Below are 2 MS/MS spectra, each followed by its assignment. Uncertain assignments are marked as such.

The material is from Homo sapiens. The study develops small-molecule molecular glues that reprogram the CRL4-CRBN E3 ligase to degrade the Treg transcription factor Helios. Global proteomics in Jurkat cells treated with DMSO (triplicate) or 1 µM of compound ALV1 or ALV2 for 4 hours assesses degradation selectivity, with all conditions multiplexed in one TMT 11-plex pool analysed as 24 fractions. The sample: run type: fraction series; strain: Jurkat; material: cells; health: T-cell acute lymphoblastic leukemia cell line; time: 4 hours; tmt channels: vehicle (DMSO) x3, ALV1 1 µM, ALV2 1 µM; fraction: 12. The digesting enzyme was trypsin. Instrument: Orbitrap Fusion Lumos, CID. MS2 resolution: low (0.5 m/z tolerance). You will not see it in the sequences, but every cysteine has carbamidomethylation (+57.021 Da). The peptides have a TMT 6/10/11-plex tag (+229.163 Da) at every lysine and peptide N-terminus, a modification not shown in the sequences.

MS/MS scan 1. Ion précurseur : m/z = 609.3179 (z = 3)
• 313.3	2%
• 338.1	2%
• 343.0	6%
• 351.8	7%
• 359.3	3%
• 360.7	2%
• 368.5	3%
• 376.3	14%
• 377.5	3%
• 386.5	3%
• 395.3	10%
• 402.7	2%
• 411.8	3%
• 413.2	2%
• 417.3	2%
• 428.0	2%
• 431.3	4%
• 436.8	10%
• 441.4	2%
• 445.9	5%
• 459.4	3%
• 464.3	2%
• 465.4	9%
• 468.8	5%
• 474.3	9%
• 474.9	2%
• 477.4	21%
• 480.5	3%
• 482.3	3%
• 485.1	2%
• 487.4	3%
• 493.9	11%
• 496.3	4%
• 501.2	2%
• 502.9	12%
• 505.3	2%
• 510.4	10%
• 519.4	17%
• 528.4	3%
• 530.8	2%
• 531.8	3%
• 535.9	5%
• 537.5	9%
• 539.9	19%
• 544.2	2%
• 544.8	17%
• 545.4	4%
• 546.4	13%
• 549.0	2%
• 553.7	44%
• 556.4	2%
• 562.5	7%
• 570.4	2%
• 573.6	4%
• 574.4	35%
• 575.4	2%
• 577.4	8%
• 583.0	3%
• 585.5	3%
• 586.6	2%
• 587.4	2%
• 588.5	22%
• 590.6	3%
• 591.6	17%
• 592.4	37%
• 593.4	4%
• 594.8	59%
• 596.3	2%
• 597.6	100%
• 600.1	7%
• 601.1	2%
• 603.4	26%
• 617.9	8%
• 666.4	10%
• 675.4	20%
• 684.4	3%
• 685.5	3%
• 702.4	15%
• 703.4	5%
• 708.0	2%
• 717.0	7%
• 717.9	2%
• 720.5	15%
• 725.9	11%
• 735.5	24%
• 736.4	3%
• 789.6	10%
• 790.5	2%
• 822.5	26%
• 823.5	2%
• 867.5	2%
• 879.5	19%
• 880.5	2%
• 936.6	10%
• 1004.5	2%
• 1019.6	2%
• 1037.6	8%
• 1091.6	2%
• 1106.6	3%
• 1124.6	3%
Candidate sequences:
1. EQTFSGGTS[Dehydrated]QDTK, probability 80%
2. EQTFSGGTSQD[Dehydrated]TK, probability 10%
3. something else, probability 10%
Localization is not certain.
Source protein: Thyroid hormone receptor-associated protein 3 (THRAP3, Q9Y2W1)
Position in protein: 203-215
Species: Homo sapiens
Interpreted peaks, taking the likeliest candidate: 376.3: y1 | 477.4: y2 | 592.4: y3 | 720.5: y4 | 789.6: y5 | 395.3: y5++ | 445.9: y6++ | 474.3: y7++ | 1004.5: y8 | 502.9: y8++ | 1091.6: y9 | 546.4: y9++ | 359.3: b1 | 487.4: b2 | 588.5: b3 | 735.5: b4 | 822.5: b5 | 879.5: b6 | 936.6: b7 | 468.8: b7++ | 1037.6: b8 | 519.4: b8++ | 1106.6: b9 | 553.7: b9++ | 617.9: b10++ | 675.4: b11++ | 574.4: y3-H2O | 702.4: y4-H2O | 436.8: y6-H2O++ | 465.4: y7-H2O++ | 493.9: y8-H2O++ | 537.5: y9-H2O++ | 570.4: b3-H2O | 1019.6: b8-H2O | 510.4: b8-H2O++ | 544.8: b9-H2O++ | 666.4: b11-H2O++ | 603.4: parent-H2O+++ | 377.5: y1 13C | 593.4: y3 13C | 703.4: y4-H2O 13C | 736.4: b4 13C | 790.5: y5 13C | 823.5: b5 13C | 880.5: b6 13C

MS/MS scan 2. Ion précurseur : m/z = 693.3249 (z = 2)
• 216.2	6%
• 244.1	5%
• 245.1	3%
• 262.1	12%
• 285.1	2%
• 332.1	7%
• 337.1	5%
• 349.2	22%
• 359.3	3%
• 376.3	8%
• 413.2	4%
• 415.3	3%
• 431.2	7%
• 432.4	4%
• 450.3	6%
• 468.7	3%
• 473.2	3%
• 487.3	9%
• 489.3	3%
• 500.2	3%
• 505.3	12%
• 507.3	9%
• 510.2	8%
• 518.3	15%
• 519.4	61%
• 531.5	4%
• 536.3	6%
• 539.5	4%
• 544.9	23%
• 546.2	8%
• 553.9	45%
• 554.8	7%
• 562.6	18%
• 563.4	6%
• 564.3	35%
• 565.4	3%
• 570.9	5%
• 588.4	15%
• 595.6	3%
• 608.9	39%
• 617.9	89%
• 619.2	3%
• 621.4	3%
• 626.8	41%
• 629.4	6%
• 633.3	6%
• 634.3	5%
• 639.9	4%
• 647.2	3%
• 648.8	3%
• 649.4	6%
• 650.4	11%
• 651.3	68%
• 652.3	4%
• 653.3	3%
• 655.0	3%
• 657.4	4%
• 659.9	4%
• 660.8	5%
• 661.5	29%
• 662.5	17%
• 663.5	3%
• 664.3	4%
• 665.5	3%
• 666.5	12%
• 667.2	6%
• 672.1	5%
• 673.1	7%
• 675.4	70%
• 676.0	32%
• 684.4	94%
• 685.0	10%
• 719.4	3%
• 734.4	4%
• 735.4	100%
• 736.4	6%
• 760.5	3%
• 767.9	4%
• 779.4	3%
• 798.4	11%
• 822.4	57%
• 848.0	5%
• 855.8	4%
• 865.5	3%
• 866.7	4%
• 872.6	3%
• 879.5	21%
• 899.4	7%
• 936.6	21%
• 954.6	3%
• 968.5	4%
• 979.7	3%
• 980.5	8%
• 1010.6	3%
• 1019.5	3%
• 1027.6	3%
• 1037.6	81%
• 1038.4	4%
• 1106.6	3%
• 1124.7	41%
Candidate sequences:
1. EQTFSGGTSQD, probability 99%
Chemical formula: C54[13C]4H89N14[15N]O24
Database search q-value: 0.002
Source protein: Thyroid hormone receptor-associated protein 3 (THRAP3, Q9Y2W1)
Position in protein: 203-213
Species: Homo sapiens
Termini: one end was not made by the enzyme
Stretches of unproven order: Q10-D11
Interpreted peaks: 262.1: y2 | 349.2: y3 | 450.3: y4 | 507.3: y5 | 564.3: y6 | 651.3: y7 | 798.4: y8 | 899.4: y9 | 1027.6: y10 | 359.3: b1 | 487.3: b2 | 588.4: b3 | 735.4: b4 | 822.4: b5 | 879.5: b6 | 936.6: b7 | 1037.6: b8 | 1124.7: b9 | 332.1: y3-NH3 | 489.3: y5-H2O | 633.3: y7-H2O | 1019.5: b8-H2O | 1106.6: b9-H2O | 684.4: parent-H2O++ | 565.4: y6 13C | 652.3: y7 13C | 736.4: b4 13C | 1038.4: b8 13C